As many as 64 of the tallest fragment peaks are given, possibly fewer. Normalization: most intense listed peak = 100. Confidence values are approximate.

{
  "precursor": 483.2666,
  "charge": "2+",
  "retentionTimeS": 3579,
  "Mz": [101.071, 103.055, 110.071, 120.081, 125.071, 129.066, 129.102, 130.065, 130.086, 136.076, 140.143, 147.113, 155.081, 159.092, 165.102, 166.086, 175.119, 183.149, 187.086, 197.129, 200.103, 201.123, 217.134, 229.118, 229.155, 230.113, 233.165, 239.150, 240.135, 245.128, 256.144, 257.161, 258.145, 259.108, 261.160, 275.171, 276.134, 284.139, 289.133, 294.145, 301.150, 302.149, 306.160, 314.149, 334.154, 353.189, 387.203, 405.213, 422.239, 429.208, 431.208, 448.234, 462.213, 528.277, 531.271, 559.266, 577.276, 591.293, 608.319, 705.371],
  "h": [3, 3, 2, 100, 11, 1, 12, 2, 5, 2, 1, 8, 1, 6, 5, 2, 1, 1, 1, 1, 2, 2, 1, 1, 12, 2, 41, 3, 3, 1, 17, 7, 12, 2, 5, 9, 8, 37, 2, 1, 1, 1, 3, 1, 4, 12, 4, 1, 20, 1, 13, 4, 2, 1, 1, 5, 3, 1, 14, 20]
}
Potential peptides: {"IFPWFQK": 0.95}
Chemical formula: C51H68N10O9; Theoretical neutral mass: 964.5171 Da; Share of listed intensity explained: 82%; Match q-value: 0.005; Precursor neutral mass: 964.519 Da
Fragment annotation:
147.11	y1
275.17	y2
422.24	y3
608.32	y4
705.37	y5
353.19	y5^2
261.16	b2
129.10	y1-18
130.09	y1-17
257.16	y2-18
258.15	y2-17
405.21	y3-17
591.29	y4-17
233.17	a2
217.13	internal FP-28
245.13	internal FP
256.14	internal PW-28
276.13	internal FQ
284.14	internal PW
306.16	internal WF-28
334.15	internal WF
431.21	internal FPW
462.21	internal WFQ
559.27	internal PWFQ
101.07	Imm-Q
120.08	Imm-F
159.09	Imm-W

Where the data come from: Material from Synechococcus elongatus PCC 7942 = FACHB-805 was analysed. The sample: strain: PCC 7942; material: isolated thylakoid membranes; genotype: wild type; medium: BG11; treatment: growth light (40 µmol photons m-2 s-1); time: 14 days. Cleavage enzyme: trypsin. For these measurements the instrument was Q Exactive.